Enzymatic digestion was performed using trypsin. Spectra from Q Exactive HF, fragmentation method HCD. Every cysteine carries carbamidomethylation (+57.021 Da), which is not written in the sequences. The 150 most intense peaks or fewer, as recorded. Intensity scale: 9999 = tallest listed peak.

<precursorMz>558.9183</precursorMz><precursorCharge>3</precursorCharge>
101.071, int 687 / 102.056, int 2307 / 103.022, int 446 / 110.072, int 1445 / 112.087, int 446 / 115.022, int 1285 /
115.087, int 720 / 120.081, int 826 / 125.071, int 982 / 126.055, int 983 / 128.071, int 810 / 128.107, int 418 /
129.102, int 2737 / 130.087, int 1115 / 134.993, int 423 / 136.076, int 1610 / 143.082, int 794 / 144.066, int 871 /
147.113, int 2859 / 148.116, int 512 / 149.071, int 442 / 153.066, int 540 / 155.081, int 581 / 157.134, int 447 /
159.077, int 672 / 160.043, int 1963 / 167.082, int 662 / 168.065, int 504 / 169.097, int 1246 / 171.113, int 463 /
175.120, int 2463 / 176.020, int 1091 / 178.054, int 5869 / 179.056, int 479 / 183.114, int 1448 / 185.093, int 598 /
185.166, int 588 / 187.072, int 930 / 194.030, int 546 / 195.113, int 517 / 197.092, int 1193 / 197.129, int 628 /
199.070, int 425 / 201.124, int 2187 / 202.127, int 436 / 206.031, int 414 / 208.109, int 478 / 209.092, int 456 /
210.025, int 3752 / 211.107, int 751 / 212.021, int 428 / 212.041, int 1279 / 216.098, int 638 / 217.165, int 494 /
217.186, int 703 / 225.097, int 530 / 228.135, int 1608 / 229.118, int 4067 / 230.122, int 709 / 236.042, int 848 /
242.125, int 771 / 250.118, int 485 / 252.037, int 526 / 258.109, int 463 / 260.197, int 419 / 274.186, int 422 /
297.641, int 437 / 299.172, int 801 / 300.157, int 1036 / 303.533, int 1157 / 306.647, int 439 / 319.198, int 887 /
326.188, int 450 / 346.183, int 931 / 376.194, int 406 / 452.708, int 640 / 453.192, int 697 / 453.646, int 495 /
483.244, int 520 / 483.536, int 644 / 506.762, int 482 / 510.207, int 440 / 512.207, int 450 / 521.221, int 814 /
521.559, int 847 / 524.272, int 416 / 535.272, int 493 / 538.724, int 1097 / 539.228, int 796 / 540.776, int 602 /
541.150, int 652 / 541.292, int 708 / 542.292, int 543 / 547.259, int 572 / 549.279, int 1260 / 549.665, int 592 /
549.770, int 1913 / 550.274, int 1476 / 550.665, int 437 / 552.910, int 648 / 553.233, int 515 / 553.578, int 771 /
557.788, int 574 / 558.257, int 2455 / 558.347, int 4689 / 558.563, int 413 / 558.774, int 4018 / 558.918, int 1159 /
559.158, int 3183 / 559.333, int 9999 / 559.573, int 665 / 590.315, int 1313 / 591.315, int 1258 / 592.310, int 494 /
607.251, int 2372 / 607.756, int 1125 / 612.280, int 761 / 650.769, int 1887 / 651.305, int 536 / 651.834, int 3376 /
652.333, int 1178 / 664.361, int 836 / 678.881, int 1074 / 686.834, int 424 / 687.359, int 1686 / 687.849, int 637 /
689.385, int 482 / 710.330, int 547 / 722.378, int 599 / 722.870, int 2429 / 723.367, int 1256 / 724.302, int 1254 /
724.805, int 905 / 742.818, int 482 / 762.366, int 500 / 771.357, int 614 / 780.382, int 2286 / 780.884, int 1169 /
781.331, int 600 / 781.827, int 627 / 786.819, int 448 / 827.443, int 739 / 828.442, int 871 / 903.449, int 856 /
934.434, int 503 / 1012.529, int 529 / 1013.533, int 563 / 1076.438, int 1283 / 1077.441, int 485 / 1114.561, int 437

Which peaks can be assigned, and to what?
y1+ +R	175.120
y3+ +GN	346.183
y4+ +H	483.244
y4++	242.125
y5+ +E	612.280
y5++	306.647
y7++ +YE	452.708
y8++ +D	510.207
y9+ +G	1076.438
y9++	538.724
y10++ +H	607.251
y11++ +S	650.769
y12++ +F	724.302
y13++ +N	781.331
y13+++	521.221
b2+ +LN	228.135
b5++ +FSH	300.157
b7+ +GD	771.357
y5-H2O++	297.641
b2-NH3+	211.107
precursor-H2O+++	552.910
precursor-NH3+++	553.233
precursor+++	558.918
immonium E	102.056
immonium H	110.072
immonium R-NH3	112.087
immonium F	120.081
immonium Y	136.076
y13+++ M+1	521.559
y9++ M+1	539.228
y10++ M+1	607.756
y12++ M+1	724.805
y13++ M+1	781.827
y9+ M+1	1077.441

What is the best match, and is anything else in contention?
LNFSHGDYEEHGNR
How sure: 0.99